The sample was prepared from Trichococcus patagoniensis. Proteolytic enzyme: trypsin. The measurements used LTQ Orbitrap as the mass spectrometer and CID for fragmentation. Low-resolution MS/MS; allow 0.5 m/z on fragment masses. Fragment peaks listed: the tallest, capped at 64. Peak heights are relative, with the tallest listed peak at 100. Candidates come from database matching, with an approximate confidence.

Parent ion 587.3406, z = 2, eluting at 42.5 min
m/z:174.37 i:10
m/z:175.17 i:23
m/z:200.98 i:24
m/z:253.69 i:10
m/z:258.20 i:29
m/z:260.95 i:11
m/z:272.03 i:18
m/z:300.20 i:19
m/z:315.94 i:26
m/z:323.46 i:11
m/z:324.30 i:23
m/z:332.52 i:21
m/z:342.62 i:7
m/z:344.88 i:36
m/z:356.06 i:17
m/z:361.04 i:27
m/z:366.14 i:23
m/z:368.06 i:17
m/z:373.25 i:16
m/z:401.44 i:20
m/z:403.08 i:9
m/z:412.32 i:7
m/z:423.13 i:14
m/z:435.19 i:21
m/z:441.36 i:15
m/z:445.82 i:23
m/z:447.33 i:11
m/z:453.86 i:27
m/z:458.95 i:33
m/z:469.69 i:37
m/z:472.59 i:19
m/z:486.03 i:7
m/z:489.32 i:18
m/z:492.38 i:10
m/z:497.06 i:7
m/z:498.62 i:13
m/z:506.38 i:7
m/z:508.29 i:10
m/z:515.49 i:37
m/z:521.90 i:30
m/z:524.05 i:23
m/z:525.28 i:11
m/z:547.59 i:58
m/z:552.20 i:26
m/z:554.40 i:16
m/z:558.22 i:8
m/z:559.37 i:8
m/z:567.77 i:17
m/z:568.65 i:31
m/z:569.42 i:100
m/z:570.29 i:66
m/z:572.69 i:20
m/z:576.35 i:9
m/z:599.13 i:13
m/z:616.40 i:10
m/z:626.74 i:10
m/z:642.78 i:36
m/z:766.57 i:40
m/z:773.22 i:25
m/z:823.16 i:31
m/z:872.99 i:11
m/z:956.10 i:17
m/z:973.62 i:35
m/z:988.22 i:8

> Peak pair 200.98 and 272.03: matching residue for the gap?
The gap equals 71.05 and corresponds to alanine (A), which has a residue mass of 71.04.

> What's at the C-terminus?
K (lysine).

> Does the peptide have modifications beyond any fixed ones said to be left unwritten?
Nope.

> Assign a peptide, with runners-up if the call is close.
SIAELLTLDAK, probability 0.95

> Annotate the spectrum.
200.98 [b2+], 272.03 [b3+], 315.94 [y3-NH3+], 486.03 [a5+], 497.06 [b5-NH3+], 773.22 [y7+], 973.62 [y9+]

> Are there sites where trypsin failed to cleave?
The peptide contains none.

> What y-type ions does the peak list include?
y7 and y9.

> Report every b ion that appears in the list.
b2 and b3.